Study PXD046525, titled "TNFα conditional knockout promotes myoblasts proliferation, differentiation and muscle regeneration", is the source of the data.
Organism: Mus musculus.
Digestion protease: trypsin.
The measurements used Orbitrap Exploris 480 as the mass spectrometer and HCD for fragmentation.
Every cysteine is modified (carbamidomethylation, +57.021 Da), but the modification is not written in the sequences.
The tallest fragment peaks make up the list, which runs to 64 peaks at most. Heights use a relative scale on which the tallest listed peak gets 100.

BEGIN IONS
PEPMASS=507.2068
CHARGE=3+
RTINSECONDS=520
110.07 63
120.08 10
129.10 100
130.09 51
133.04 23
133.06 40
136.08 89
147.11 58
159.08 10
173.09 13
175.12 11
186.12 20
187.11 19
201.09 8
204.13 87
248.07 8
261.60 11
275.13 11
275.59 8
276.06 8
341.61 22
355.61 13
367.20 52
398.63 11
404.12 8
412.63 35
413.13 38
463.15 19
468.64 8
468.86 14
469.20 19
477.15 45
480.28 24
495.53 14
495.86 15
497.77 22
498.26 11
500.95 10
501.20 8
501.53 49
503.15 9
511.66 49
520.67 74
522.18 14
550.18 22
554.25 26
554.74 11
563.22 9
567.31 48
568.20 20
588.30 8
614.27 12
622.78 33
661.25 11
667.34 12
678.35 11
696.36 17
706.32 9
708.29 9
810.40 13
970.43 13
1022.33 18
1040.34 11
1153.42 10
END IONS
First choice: DCHHCNESLYGK
Reliability: 99%
Other possibilities: none found
Formula: C61H90N20O22S2
Monoisotopic mass: 1518.5980 Da
Explained intensity: 80%
Cleavages seen: 11 of 11
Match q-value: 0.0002
Source protein: Four and a half LIM domains protein 2 (Fhl2, O70433)
Location: 6-17
Species: Mus musculus
Measured neutral mass: 1518.599 Da
Termini: one end was not made by the enzyme
Order not fixed by the main ion series: none
Labelled peaks:
imm H 110.07
y1-H2O 129.10
y1-NH3 130.09
imm C(cam) 133.04
imm Y 136.08
y1 147.11
y2-H2O 186.12
y2-NH3 187.11
y2 204.13
a2 248.07
int. HH 275.13
b4++ 275.59
b2 276.06
b5++ 355.61
y3 367.20
b6-NH3++ 404.12
b6++ 412.63
b3 413.13
b7-NH3++ 468.64
y11+++ 468.86
y11+++ isotope 469.20
b7++ 477.15
y4 480.28
parent-H2O+++ 501.20
parent-NH3+++ 501.53
b8-H2O++ 511.66
b8++ 520.67
a4 522.18
b4 550.18
y9++ 554.25
y5 567.31
b9-H2O++ 568.20
y10-NH3++ 614.27
y10++ 622.78
y6-H2O 678.35
y6 696.36
y7 810.40
y8 970.43
b8-H2O 1022.33
b8 1040.34
b9 1153.42